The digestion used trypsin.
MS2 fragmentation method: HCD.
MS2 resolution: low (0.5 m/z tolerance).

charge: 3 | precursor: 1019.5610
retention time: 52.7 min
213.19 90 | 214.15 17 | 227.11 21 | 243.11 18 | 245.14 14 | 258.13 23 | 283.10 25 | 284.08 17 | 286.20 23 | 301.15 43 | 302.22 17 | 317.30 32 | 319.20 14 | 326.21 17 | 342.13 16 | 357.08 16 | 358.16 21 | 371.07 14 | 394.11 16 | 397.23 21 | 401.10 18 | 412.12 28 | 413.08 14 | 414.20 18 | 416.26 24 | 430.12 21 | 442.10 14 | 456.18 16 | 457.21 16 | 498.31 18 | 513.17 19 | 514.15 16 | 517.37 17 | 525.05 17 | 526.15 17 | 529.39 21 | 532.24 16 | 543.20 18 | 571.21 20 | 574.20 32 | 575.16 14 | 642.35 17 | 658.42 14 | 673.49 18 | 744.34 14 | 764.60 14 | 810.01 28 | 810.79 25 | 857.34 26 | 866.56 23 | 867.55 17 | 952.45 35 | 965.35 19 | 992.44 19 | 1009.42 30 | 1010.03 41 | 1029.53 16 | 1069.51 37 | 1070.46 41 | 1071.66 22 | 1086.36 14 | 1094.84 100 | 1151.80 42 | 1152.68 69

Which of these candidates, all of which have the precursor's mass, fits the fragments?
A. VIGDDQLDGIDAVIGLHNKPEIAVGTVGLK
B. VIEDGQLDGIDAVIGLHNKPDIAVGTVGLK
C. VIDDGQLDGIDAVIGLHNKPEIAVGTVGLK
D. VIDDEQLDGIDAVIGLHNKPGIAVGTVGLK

Select B (VIEDGQLDGIDAVIGLHNKPDIAVGTVGLK). Count of matched b and y ions: 9 for A, 17 for B, 9 for C and 9 for D.

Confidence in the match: almost certain
Explained peaks: 213.19 (b2); 1151.80 (y23^2+); 1069.51 (y11); 574.20 (y6); 317.30 (y3); 1009.42 (y20^2+); 810.01 (y16^2+); 857.34 (y9); 416.26 (y4); 866.56 (y17^2+); 673.49 (y7); 243.11 (y2-NH3); 642.35 (b6); 517.37 (y5); 457.21 (b4); 342.13 (b3); 575.16 (y6 iso1); 744.34 (y8)